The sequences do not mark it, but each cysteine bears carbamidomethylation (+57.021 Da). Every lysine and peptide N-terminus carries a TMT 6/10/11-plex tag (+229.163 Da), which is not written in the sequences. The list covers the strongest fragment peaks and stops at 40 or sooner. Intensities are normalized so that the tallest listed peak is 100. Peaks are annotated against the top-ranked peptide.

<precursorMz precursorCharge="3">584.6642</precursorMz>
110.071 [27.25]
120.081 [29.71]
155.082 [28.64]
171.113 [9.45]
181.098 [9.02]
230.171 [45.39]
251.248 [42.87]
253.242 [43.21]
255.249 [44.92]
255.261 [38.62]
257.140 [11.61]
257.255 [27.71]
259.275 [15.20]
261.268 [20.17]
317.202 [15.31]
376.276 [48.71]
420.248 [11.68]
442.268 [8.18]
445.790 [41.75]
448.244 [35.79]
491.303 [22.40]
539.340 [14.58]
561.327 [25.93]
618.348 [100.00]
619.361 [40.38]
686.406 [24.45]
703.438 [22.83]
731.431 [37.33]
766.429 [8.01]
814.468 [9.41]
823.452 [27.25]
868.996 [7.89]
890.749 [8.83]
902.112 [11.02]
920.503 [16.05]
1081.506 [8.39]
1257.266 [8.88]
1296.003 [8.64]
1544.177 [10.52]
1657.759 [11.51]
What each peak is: y1 +K 376.276; y2 +D 491.303; y3 +Q 619.361; y4 +F 766.429; y5 +G 823.452; y6 +P 920.503; b1 +S 317.202; b2 +M 448.244; b3 +L 561.327; b4 +G 618.348; b5 +L 731.431; b6-H2O 814.468; a2 420.248; a5 703.438; internal PG 155.082; internal LG 171.113; F immonium 120.081; intact tag 230.171
Best candidate: SMLGLTPGFQDK (99%)
Monoisotopic mass: 1750.9693 Da
Intensity explained: 55%
Cleavages seen: 11 of 11
Protein match: Glutamate dehydrogenase (A0A3Q2DEG7)
Position in protein: 244-255
Taxon: Cyprinodon variegatus
Specificity: one end was not made by the enzyme
Stretches of unproven order: none

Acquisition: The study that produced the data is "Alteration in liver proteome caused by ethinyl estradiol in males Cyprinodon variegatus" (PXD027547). The sample comes from Cyprinodon variegatus. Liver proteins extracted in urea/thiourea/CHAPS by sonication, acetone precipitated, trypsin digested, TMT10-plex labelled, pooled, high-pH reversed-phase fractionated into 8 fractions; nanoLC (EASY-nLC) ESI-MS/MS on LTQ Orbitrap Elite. Proteins were subjected to digestion with trypsin. Measurements were performed with LTQ Orbitrap Elite as the instrument.